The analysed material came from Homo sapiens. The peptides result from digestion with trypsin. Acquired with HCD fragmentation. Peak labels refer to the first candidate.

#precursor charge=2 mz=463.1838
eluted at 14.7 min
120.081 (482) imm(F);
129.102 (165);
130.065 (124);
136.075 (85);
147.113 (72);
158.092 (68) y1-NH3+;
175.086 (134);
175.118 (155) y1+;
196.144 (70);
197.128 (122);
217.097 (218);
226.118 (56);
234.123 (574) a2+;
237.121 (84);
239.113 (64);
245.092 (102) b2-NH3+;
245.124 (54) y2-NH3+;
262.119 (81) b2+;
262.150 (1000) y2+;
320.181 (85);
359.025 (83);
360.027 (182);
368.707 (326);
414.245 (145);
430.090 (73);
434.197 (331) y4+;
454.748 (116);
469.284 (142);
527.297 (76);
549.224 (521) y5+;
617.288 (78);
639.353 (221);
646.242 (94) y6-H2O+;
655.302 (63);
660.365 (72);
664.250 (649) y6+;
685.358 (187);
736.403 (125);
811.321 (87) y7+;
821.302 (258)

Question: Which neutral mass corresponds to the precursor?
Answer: A neutral mass of 924.353 Da follows from (m/z − 1.00728) × 2.

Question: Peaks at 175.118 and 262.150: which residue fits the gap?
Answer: Spacing 87.032 -> serine (S), residue mass 87.032.

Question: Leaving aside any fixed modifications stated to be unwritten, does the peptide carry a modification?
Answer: Modified: yes (deamidation on N4).

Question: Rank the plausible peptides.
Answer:
* NFDN(+0.98)GDSR	99%

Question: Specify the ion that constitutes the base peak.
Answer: m/z 262.150: y2+, the last 2 residues (SR), charge 1+.

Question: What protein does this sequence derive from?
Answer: Follistatin-related protein 1 (FSTL1, Q12841), residues 155 to 162.

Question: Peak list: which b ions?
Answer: b2.

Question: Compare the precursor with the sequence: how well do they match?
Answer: We calculate m/z 463.1859, so the error is -4.6 ppm.